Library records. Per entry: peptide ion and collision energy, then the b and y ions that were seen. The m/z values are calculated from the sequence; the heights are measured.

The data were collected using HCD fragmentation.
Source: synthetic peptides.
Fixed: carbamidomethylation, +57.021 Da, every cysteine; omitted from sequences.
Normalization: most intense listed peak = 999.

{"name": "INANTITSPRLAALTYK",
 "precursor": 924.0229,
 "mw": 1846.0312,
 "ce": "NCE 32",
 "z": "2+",
 "peak_mz": [147.113,228.134,299.171,310.176,411.224,413.214,514.262,627.346,774.941,810.459,867.481,1032.620,1119.652,1220.700,1323.738,1333.784,1434.832,1436.822,1537.870],
 "i": [529,529,300,699,519,100,240,90,100,480,490,420,350,999,120,380,140,260,100],
 "ion": ["y1+","b2+","b3+","y2+","y3+","b4+","b5+","b6+","y14++","y15++","y16++","y9+","y10+","y11+","b13+","y12+","y13+","b14+","b15+"]}

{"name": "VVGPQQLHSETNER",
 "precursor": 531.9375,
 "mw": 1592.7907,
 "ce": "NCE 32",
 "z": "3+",
 "peak_mz": [175.119,199.144,256.166,304.162,418.204,436.696,493.239,519.252,557.268,621.297,648.295,669.823,698.334,735.327,747.868,872.386,985.470,1113.528,1241.587],
 "i": [60,200,30,10,20,50,30,60,60,60,50,190,999,210,110,270,100,60,20],
 "ion": ["y1+","b2+","b3+","y2+","y3+","y7++","y8++","y4+","y9++","y10++","y5+","y11++","y12++","y6+","y13++","y7+","y8+","y9+","y10+"]}

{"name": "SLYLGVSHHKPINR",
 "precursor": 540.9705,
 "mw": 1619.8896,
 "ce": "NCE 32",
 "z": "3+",
 "peak_mz": [175.119,201.123,364.187,382.730,451.259,494.775,499.299,544.310,572.820,627.394,629.362,710.894,764.453,901.511,988.544],
 "i": [83,278,166,28,83,125,361,83,833,166,749,999,194,28,28],
 "ion": ["y1+","b2+","b3+","y6++","y7++","y8++","y4+","y9++","y10++","y5+","y11++","y12++","y6+","y7+","y8+"]}